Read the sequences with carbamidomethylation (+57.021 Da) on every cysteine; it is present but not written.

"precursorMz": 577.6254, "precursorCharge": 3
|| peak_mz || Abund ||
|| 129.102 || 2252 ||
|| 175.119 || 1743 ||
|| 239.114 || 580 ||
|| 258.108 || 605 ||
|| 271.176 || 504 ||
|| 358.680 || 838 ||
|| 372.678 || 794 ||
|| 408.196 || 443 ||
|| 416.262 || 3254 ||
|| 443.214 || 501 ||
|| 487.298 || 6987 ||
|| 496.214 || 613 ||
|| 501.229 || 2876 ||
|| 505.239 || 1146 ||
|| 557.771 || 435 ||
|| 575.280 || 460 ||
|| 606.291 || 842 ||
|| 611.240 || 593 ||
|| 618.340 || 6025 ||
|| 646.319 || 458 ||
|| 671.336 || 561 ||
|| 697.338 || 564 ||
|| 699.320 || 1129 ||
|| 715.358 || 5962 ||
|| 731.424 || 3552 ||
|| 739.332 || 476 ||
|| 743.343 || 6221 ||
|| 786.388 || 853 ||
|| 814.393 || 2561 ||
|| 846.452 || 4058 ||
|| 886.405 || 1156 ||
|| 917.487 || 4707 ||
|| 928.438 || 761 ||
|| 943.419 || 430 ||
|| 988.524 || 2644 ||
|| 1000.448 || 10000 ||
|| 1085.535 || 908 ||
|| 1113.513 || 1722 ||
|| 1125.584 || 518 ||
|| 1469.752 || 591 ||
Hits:
1) GGFKDTHAADLMAGALR, 99%
Precursor error: -1.5 ppm
Intensity explained: 68%
Bonds covered: 12 of 16
Protein's organism: Sordaria macrospora
Measured neutral mass: 1729.854 Da
Explained peaks: y1 175.119, TH internal 239.114, AAD internal 258.108, y2-NH3 271.176, y4 416.262, b9++ 443.214, y5 487.298, b5 505.239, b6 606.291, y6 618.340, y13++ 671.336, y7 731.424, b7 743.343, y8 846.452, y9 917.487, y10 988.524, b10 1000.448, y11 1125.584, y14 1469.752

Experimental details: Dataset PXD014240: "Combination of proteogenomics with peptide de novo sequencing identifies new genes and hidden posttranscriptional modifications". Sample species: Sordaria macrospora. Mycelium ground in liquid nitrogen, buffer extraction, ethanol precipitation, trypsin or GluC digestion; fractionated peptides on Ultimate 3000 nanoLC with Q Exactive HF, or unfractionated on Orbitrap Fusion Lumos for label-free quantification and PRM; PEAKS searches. Recorded for this sample: strain: R19027 (wild type); genotype: wild type; genome: PRJNA391581; material: mycelium; time: 7 days; medium: BMM liquid medium; method: trypsin digestion, pH 8. The digest was prepared with trypsin.